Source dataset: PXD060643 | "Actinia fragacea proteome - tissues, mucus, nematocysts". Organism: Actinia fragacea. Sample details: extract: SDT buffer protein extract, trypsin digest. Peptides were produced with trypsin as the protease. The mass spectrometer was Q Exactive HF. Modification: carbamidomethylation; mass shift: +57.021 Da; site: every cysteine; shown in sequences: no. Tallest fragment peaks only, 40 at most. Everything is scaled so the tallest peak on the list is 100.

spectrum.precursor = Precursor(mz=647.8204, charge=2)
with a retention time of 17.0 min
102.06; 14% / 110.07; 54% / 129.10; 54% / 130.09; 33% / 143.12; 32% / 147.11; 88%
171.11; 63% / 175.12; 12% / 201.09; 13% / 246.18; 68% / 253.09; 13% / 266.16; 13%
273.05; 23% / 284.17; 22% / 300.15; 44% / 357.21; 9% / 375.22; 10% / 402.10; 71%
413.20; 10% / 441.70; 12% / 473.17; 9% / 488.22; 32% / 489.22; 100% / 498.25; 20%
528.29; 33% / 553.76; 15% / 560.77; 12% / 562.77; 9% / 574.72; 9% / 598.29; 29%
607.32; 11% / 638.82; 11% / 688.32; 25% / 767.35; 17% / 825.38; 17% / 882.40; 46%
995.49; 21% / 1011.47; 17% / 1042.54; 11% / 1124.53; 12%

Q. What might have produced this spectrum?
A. VAELGHCPFHK
Probability correct: 99%

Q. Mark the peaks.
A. 147.11: y(1); 284.17: y(2); 528.29: y(4); 688.32: y(5); 825.38: y(6); 413.20: y(6)^2+; 882.40: y(7); 441.70: y(7)^2+; 995.49: y(8); 498.25: y(8)^2+; 1124.53: y(9); 562.77: y(9)^2+; 598.29: y(10)^2+; 171.11: b(2); 300.15: b(3); 607.32: b(6); 767.35: b(7); 1011.47: b(9); 129.10: y(1)-18; 130.09: y(1)-17; 266.16: y(2)-18; 553.76: y(9)-18^2+; 143.12: a(2); 638.82: precursor-18^2+; 201.09: AE internal; 102.06: imm E; 110.07: imm H